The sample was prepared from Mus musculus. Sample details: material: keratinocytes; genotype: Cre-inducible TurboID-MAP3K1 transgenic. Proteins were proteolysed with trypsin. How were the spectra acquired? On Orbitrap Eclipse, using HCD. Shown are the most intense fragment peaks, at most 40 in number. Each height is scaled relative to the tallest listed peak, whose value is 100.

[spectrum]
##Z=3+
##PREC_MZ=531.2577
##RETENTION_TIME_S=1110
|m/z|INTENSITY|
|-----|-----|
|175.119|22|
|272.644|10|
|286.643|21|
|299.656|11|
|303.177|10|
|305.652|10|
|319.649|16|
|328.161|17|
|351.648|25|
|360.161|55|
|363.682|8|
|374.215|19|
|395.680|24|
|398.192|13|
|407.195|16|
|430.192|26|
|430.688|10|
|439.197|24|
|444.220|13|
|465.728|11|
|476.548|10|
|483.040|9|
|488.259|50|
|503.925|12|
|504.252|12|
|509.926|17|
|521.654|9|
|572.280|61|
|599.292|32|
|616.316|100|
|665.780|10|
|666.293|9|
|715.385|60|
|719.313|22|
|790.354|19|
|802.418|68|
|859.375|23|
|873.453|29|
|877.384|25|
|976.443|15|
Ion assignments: 175.119: y1 +R; 303.177: y2 +Q; 374.215: y3 +A; 488.259: y4 +N; 616.316: y5 +Q; 715.385: y6 +V; 802.418: y7 +S; 873.453: y8 +A; 444.220: b4; 572.280: b5 +Q; 286.643: b5++; 719.313: b6 +M[+15.9949]; 360.161: b6++; 790.354: b7 +A; 395.680: b7++; 877.384: b8 +S; 439.197: b8++; 976.443: b9 +V; 599.292: y5-NH3; 351.648: b6-NH3++; 859.375: b8-H2O; 430.192: b8-H2O++; 509.926: precursor-CH4SO+++
Peptide call: SRAEQM[+15.9949]ASVQNAQR (99%)
Calculated monoisotopic mass: 1590.7533 Da | Precursor mass error: -1.2 ppm | Intensity explained: 80% | Bond coverage: 10 of 13 | Protein match: Tight junction protein 2 (Tjp2, Q9Z0U1) | Protein positions: 643-656 | Species: Mus musculus | Neutral mass: 1590.751 Da | Residues the ladder does not order: S1-E4